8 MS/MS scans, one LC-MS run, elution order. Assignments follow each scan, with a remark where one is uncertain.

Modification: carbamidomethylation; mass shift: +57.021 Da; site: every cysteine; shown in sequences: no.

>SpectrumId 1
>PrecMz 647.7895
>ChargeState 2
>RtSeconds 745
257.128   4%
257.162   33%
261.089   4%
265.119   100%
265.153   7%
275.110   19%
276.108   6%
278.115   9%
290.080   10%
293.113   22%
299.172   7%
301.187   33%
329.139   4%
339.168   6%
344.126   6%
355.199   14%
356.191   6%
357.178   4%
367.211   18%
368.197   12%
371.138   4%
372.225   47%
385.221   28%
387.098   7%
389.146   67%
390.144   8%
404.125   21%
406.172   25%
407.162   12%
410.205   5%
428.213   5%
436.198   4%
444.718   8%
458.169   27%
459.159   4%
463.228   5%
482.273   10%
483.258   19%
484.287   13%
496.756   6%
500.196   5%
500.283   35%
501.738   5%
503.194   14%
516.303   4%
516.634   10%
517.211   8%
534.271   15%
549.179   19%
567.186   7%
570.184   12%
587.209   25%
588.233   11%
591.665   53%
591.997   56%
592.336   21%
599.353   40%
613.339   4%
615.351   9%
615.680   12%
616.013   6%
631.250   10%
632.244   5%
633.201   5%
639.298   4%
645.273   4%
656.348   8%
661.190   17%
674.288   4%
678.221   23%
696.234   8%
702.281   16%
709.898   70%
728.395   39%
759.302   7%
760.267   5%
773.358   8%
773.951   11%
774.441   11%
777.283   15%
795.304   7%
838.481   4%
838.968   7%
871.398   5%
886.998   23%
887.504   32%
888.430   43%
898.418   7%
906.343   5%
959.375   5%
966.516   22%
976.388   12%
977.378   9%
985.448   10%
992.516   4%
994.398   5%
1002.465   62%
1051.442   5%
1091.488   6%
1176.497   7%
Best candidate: EYNCEVQAGKP [confident]
Intensity explained: 53%
Organism: Myxococcus xanthus
Observed mass: 1293.564 Da
Specificity: one end was not made by the enzyme
Peak assignments:
257.16 → AGK internal
265.12 → a2
278.12 → YN internal
290.08 → CE internal
293.11 → b2
299.17 → VQA internal
301.19 → y3
339.17 → EVQ-H2O internal
355.20 → y4-NH3
356.19 → y7-NH3^2
357.18 → EVQ internal
372.23 → y4
385.22 → QAGK internal
389.15 → b3-H2O
404.13 → NCE internal
407.16 → b3
428.21 → EVQA internal
436.20 → y8-NH3^2
444.72 → y8^2
483.26 → y5-NH3
500.28 → y5
501.74 → y9^2
503.19 → NCEV internal
517.21 → CEVQ internal
549.18 → b4-H2O
567.19 → b4
599.35 → y6
678.22 → b5-H2O
696.23 → b5
728.40 → y7
777.28 → b6-H2O
795.30 → b6
871.40 → y8-NH3
888.43 → y8
906.34 → b7-NH3
976.39 → b8-H2O
977.38 → b8-NH3
985.45 → y9-NH3
994.40 → b8
1002.47 → y9

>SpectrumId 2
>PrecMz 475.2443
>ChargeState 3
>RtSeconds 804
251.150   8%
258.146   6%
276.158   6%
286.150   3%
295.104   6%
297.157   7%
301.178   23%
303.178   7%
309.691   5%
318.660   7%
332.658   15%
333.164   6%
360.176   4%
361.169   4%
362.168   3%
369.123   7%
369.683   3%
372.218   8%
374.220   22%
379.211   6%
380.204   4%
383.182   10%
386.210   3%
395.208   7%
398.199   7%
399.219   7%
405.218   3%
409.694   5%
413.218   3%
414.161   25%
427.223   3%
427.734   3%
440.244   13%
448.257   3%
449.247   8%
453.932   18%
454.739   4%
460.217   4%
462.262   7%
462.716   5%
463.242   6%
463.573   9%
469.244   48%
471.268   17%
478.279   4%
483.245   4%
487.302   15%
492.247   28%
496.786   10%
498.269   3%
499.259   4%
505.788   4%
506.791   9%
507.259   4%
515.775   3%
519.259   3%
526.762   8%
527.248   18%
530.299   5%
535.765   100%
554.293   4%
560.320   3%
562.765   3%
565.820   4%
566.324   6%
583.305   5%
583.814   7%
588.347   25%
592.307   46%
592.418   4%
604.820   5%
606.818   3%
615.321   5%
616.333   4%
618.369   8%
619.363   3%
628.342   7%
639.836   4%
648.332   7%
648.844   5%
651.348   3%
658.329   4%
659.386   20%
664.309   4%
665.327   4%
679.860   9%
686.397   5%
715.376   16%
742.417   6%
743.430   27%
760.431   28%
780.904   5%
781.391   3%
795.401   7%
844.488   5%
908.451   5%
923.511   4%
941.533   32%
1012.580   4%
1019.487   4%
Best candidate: QSTDLHT(-h2o)ATLAQR [doubtful] or QSTD(-h2o)LHTATLAQR [doubtful] or QST(-h2o)DLHTATLAQR [doubtful]
Observed mass: 1422.711 Da
Peak assignments for the leading candidate:
286.15 → y2-NH3
303.18 → y2
332.66 → b6-H2O^2
374.22 → y3
383.18 → b7^2
409.69 → b8-H2O^2
414.16 → b4-H2O
440.24 → y8^2
460.22 → b9-H2O^2
469.24 → precursor-H2O^3
487.30 → y4
496.79 → y9^2
527.25 → b5-H2O
554.29 → y10^2
588.35 → y5
604.82 → y11^2
639.84 → y12-NH3^2
648.33 → y12^2
659.39 → y6
664.31 → b6-H2O
742.42 → y7

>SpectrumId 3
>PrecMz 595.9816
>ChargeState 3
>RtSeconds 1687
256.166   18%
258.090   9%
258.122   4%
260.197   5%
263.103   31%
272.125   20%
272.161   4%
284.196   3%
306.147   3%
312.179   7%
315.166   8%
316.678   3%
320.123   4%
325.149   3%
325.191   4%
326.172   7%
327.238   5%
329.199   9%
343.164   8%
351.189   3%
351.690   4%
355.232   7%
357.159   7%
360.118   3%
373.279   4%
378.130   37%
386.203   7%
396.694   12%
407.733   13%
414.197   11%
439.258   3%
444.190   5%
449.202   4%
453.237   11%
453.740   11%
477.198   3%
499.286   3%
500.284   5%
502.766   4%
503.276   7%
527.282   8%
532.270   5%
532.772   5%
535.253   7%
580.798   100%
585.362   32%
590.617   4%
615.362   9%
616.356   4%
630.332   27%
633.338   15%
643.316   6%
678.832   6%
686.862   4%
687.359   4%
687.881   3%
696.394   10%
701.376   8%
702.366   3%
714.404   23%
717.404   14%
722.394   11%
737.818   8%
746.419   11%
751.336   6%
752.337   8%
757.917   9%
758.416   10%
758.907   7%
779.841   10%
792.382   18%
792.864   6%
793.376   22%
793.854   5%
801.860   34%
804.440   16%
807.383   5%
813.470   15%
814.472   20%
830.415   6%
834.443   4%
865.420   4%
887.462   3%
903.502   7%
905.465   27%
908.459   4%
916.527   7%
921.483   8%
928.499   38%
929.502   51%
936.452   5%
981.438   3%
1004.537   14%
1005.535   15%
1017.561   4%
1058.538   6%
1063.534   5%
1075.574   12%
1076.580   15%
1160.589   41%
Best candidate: N(deam)GVAALVPCVSPYKPGR [confident]
Intensity explained: 34%
Organism: Myxococcus xanthus
Observed mass: 1784.923 Da
Peak assignments:
256.17 → AAL internal
272.13 → b3
284.20 → ALV internal
315.17 → a4
325.15 → b4-H2O
329.20 → y3
343.16 → b4
355.23 → VAAL internal
357.16 → VPC internal
386.20 → a5
414.20 → b5
444.19 → PCVS internal
499.29 → a6
527.28 → b6
532.27 → y9^2
532.77 → y9^2 13C
580.80 → y10^2
630.33 → y11^2
686.86 → y12^2
687.36 → y12^2 13C
717.40 → y6
722.39 → y13^2
757.92 → y14^2
758.42 → y14^2 13C
804.44 → y7
865.42 → b9-H2O
903.50 → y8
1063.53 → y9
1160.59 → y10

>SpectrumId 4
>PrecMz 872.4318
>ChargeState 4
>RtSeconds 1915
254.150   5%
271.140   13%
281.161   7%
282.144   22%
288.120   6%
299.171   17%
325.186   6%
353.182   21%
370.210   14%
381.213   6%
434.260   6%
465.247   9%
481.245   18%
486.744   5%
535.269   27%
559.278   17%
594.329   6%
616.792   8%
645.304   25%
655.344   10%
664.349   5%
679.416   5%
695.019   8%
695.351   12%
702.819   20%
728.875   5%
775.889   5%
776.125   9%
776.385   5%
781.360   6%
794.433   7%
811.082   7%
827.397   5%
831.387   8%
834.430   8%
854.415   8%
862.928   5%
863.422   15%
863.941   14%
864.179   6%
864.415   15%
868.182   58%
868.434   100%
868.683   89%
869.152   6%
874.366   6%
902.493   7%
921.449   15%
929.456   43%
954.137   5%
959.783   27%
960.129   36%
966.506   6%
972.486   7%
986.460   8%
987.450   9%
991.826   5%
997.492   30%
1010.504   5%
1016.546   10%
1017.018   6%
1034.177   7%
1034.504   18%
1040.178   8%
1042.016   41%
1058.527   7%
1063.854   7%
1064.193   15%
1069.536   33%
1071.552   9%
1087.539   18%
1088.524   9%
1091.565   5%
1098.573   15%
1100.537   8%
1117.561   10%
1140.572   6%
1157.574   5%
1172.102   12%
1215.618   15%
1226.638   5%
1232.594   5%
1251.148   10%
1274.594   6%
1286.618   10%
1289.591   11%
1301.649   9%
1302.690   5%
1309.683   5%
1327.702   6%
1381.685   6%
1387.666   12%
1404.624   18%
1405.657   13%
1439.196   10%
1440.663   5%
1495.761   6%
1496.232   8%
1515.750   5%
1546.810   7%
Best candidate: QVAAQLDCTASFLPKPVTGVNGN(deam)GMHMNLSLSK [fairly confident]
Intensity explained: 38%
Organism: Myxococcus xanthus
Observed mass: 3485.698 Da
Peak assignments:
271.14 → AAQ internal
281.16 → b3-H2O
282.14 → b3-NH3
299.17 → b3
353.18 → b4-NH3
370.21 → b4
434.26 → y4
465.25 → y8^2
481.25 → b5-NH3
559.28 → y10^2
594.33 → b6-NH3
616.79 → y11^2
645.30 → y12^2
868.18 → precursor-NH3^4
868.43 → precursor-NH3^4 13C
868.68 → precursor-NH3^4 13C2
987.45 → b9
1100.54 → y10-NH3
1117.56 → y10
1232.59 → y11
1274.59 → b12-H2O
1289.59 → y12
1387.67 → b13-H2O
1405.66 → b13

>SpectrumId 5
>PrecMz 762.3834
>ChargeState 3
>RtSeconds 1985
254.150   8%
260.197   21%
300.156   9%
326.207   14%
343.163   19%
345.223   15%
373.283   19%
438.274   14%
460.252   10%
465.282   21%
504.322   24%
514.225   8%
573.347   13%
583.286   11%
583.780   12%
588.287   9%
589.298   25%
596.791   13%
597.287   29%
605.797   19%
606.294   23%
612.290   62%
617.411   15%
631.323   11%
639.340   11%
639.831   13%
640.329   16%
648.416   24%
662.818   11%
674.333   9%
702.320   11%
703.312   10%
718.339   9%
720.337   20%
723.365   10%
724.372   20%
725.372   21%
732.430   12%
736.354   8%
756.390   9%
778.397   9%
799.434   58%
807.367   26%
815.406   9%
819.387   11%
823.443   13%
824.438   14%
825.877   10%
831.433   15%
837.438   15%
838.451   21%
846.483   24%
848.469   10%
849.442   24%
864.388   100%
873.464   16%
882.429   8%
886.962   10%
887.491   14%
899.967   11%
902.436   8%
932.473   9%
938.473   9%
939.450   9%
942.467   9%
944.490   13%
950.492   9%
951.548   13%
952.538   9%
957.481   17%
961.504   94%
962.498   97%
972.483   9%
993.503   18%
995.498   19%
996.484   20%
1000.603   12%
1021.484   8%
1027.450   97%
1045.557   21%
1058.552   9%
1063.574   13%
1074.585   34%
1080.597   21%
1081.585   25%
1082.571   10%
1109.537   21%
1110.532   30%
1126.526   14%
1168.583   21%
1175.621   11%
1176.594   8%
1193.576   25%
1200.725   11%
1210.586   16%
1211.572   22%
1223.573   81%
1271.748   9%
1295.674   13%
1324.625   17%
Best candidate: ADIADAVNRLEWMPEPSLTR at M+1 [leaning]
Observed mass: 2284.128 Da (M+1 peak)
Peak assignments:
300.16 → b3
799.43 → y7
899.97 → y15^2
939.45 → b17-H2O^2
957.48 → y16^2
996.48 → b18-NH3^2

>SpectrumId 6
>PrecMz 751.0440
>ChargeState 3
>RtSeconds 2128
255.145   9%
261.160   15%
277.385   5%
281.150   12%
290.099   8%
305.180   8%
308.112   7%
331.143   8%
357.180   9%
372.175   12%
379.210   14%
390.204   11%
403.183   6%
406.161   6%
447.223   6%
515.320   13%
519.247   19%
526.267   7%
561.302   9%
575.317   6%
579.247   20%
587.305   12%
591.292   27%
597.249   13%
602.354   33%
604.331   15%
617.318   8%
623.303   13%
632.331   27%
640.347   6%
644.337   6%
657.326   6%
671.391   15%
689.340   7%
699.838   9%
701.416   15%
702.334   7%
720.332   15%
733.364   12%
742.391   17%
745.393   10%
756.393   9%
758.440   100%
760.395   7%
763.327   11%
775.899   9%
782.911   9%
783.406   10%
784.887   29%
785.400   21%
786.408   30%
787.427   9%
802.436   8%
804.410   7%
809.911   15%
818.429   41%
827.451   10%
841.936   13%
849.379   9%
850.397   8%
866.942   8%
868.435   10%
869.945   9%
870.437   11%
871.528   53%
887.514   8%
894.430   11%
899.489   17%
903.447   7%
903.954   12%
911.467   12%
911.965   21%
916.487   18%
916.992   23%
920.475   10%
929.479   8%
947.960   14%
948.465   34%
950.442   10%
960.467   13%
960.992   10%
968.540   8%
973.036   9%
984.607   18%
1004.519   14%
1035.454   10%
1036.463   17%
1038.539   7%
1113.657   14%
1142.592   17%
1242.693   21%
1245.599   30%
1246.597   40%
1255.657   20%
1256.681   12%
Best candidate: AAGMLAFDKVPLWEEPDGFR at M+2 [fairly confident]
Intensity explained: 20%
Organism: Myxococcus xanthus
Observed mass: 2250.110 Da (M+2 peak)
Peak assignments:
331.14 → b4
379.21 → y3
591.29 → y5
623.30 → y10^2
702.33 → y6-H2O
720.33 → y6
756.39 → b14-H2O^2
785.40 → y13-H2O^2
849.38 → y7
869.95 → b16-NH3^2
894.43 → y15-H2O^2
903.45 → y15^2
903.95 → y15^2 13C
1004.52 → b10
1035.45 → y8
1036.46 → y8 13C
1245.60 → y10
1246.60 → y10 13C

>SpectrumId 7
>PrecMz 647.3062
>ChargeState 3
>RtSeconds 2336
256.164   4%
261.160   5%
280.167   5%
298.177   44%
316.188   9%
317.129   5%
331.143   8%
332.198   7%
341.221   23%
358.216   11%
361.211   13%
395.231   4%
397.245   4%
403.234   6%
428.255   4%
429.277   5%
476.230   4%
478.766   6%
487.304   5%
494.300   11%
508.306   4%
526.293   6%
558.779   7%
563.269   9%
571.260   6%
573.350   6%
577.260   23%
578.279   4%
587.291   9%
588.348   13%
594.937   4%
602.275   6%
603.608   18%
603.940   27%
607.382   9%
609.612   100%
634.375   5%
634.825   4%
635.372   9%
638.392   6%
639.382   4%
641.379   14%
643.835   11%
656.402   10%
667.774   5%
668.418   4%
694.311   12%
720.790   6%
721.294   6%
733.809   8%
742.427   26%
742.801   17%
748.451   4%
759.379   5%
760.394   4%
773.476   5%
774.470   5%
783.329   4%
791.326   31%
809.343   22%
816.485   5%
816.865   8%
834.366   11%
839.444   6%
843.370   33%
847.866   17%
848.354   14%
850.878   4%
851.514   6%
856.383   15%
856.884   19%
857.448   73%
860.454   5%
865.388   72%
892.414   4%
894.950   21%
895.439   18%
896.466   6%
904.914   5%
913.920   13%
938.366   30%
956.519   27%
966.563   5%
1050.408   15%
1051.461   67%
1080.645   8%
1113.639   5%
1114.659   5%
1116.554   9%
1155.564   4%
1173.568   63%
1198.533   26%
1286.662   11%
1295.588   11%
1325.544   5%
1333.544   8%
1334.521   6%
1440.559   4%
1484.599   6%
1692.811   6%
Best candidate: no peptide assigned
Observed mass: 1938.897 Da

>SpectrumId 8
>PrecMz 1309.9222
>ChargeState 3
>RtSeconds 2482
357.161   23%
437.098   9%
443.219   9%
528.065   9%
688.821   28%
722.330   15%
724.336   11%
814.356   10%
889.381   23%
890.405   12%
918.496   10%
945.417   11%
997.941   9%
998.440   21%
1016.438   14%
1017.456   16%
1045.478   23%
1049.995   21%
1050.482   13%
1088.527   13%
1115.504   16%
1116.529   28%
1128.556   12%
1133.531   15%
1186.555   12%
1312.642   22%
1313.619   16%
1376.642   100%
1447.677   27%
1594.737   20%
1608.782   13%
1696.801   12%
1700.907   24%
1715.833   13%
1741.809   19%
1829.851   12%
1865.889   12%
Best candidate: YGAMEYTTVVASNASDPAPMQFFAPYAGVAM(ox)GEYFR at M+2 [leaning] or YGAMEYTTVVASN(deam)ASDPAPMQFFAPYAGVAM(ox)GEYFR at M+1 [doubtful]
Organism: Myxococcus xanthus
Observed mass: 3926.745 Da (M+2 peak)
Peak assignments for the leading candidate:
357.16 → PMQ internal
688.82 → y12^2
722.33 → PMQFFA internal
724.34 → y13^2
889.38 → y7
998.44 → b9-H2O
1016.44 → b9
1045.48 → y9
1115.50 → b10
1116.53 → y10
1133.53 → y20^2
1186.56 → b11
1312.64 → y12-CH4SO
1376.64 → y12
1447.68 → y13
1594.74 → y14
1741.81 → y15

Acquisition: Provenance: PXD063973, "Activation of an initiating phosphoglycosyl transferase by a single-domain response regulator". Organism of origin: Myxococcus xanthus DK 1622. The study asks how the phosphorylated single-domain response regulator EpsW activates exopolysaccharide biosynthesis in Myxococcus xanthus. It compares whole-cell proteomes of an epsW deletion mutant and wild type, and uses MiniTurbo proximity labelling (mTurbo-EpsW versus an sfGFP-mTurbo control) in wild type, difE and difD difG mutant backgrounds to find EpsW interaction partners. Recorded for this sample: strain: DK1622 background; material: cells. Enzyme: trypsin. Instrument: Orbitrap Exploris 480, HCD.